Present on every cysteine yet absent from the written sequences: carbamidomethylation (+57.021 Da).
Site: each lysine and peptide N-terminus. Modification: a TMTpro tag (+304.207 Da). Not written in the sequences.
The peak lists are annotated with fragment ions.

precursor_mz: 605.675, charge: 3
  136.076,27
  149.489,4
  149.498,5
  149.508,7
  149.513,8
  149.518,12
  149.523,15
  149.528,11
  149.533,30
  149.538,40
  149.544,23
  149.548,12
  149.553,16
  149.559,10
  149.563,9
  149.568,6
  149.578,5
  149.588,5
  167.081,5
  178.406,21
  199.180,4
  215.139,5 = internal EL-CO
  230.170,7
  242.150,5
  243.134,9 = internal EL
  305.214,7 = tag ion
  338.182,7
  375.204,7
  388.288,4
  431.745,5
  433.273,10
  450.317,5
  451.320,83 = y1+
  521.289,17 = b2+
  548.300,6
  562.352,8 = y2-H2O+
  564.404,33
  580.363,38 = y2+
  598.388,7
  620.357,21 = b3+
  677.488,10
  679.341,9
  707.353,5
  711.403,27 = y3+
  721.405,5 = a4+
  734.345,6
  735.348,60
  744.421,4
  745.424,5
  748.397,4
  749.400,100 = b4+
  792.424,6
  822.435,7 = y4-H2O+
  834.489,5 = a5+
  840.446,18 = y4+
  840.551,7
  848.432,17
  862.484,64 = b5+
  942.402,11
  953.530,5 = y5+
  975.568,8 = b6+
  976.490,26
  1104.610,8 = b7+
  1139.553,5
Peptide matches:
1. SEVELLEMEK, 0.99
Modified residues: only the fixed ones
Elemental formula: C67[13C]14H137N13[15N]4O26S
Calculated mass: 1813.9992 Da
Explained intensity: 44%
Backbone bonds with an ion: 8 of 9
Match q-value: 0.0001
Precursor neutral mass: 1814.003 Da
Residues whose order the peaks leave open: S1-E2

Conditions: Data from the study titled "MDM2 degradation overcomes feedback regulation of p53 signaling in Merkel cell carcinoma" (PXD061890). Source organism: Homo sapiens. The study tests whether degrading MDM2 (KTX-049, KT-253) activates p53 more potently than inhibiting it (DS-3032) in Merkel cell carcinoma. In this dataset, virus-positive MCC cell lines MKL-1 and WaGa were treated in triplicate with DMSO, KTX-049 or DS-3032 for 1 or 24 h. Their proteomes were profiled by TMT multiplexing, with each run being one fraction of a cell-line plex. Cleavage enzyme: trypsin. Run on Orbitrap Fusion Lumos, fragmented with HCD.